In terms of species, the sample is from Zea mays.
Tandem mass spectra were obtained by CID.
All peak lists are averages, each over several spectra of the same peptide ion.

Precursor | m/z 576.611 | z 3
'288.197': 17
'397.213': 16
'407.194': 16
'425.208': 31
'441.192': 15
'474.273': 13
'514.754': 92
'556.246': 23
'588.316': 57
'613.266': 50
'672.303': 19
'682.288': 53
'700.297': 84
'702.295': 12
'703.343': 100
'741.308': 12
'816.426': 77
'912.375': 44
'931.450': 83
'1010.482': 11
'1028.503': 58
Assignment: HSSLMGSPDIDNWIR (99%)
Molecular formula: C74H114N22O24S
Monoisotopic mass: 1726.8097 Da
Share of listed intensity explained: 99%
Bonds covered: 10 of 14
Order taken from the database: H1-L4, I14-R15
Peak identities: 288.20 = y_2 +IR, 474.27 = y_3 +W, 588.32 = y_4 +N, 703.34 = y_5 +D, 816.43 = y_6 +I, 931.45 = y_7 +D, 1028.50 = y_8 +P, 514.75 = y_8++, 425.21 = b_4, 556.25 = b_5 +M, 613.27 = b_6 +G, 700.30 = b_7 +S, 912.38 = b_9 +PD, 1010.48 = y_8-H2O, 407.19 = b_4-H2O, 682.29 = b_7-H2O, 397.21 = a_4, 672.30 = a_7, 441.19 = internal-PDID, 741.31 = internal-PDIDNW